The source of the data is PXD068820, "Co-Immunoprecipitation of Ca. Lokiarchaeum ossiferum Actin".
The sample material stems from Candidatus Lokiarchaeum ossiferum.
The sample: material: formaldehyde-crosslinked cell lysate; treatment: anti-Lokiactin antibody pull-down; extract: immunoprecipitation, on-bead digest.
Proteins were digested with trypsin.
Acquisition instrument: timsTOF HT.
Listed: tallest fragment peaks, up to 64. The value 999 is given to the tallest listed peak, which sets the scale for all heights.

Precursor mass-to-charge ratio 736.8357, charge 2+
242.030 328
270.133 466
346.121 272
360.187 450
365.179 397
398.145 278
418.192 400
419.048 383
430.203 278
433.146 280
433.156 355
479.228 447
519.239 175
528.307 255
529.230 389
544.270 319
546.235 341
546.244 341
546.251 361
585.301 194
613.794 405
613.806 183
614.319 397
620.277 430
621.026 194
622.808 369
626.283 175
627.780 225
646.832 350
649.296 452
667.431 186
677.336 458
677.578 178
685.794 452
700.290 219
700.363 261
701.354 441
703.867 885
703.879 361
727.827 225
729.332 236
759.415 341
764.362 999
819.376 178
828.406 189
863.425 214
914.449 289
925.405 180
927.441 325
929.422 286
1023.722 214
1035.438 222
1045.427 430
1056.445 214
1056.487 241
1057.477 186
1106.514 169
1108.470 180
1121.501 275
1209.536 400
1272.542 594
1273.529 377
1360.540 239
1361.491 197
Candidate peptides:
#1 ISSEEYN(deam)GINAM(ox)K, 0.90
Theoretical neutral mass: 1471.6501 Da | Backbone bonds with an ion: 6 of 12 | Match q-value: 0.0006 | Protein match: Gelsolin-like domain-containing protein (NEF87_004102, A0ABY6HY72) | Residues the ladder does not order: I1-S2, S3-E4, N7-I9, A11-K13
Assigned peaks: y7 (764.362), y11 (1272.542), y4 (479.228), y3 (365.179), b5 (546.244), y8 (927.441), y7-CH4SO (700.363), y9 (1056.487), y11-H2O^2 (627.780), precursor-H2O^2 (727.827), y8-CH4SO (863.425), b10 (1108.470)